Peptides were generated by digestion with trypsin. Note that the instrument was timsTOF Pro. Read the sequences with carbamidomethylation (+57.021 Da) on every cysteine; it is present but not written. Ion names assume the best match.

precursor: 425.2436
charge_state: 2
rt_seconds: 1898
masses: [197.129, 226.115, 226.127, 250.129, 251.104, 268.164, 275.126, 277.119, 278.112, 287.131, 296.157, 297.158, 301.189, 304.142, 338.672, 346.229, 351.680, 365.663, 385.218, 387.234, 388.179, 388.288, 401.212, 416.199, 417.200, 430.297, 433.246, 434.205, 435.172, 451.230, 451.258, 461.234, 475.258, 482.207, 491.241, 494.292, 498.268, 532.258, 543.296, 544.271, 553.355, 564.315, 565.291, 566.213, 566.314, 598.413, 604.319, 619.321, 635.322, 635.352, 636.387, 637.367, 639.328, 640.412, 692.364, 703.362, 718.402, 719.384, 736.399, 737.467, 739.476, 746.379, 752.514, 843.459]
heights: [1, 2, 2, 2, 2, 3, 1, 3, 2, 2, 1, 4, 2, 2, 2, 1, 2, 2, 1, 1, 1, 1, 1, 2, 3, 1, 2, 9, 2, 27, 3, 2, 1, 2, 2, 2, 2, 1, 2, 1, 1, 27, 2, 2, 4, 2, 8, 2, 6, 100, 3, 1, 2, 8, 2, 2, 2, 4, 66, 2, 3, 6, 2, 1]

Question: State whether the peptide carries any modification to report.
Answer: No modification to report.

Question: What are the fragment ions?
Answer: y3 at 451.230 | y4 at 564.315 | y5 at 635.352 | y6 at 736.399 | y2-NH3 at 287.131 | y3-NH3 at 434.205 | y6-H2O at 718.402 | y6-NH3 at 719.384 | b2-H2O at 197.129 | b3-H2O at 268.164 | internal-FE at 277.119 | internal-TALF at 433.246

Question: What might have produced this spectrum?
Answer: LTALFER, 99%

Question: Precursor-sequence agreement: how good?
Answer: Compared with the calculated m/z (425.2451), the error amounts to -3.5 ppm.